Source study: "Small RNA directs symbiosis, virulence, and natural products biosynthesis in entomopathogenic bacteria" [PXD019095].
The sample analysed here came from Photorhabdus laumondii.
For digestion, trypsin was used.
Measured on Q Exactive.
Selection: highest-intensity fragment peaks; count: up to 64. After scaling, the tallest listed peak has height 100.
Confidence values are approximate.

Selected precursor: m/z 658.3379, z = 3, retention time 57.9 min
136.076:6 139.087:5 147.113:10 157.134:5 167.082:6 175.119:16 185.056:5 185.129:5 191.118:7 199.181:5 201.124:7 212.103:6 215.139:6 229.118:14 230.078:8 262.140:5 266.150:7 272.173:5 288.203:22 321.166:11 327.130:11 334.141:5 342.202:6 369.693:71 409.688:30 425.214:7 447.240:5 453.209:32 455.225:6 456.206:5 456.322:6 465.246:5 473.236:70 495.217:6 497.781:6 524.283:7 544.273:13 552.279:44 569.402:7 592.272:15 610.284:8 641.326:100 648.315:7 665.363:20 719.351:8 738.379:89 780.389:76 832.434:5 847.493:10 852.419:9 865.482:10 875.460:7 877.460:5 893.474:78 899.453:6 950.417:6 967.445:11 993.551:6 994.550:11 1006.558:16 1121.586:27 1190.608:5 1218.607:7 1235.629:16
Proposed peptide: DSLHVLDLLDNPPAPNDK 99%
Molecular formula: C86H137N23O30 | Calculated mass: 1971.9902 Da | Precursor error: +0.9 ppm | Share of listed intensity explained: 80% | Cleavages seen: 13 of 17 | Species: Photorhabdus laumondii | Observed mass: 1971.992 Da | Order taken from the database: D1-H4, P15-N16
Explained peaks: 641.33 [y6] | 738.38 [y7] | 893.47 [b8] | 780.39 [b7] | 369.69 [y7++] | 473.24 [y4] | 552.28 [b5] | 453.21 [b4] | 1121.59 [b10] | 665.36 [b6] | 1006.56 [b9] | 1235.63 [b11] | 592.27 [internal-PPAPND] | 229.12 [internal-LD] | 544.27 [y5] | 327.13 [internal-DNP] | 967.45 [y9] | 321.17 [y6++] | 147.11 [y1] | 865.48 [a8] | 852.42 [y8] | 230.08 [internal-DN] | 875.46 [b8-H2O] | 201.12 [internal-SL] | 266.15 [internal-PPA] | 425.21 [a4] | 1218.61 [b11-NH3] | 524.28 [a5] | 495.22 [internal-PAPND] | 950.42 [y9-NH3] | 455.23 [y4-H2O] | 342.20 [internal-LDL] | 212.10 [internal-NP] | 456.21 [y4-NH3] | 262.14 [y2] | 447.24 [b8++] | 465.25 [internal-HVLD] | 185.06 [b2-H2O] | 877.46 [y16-NH3++]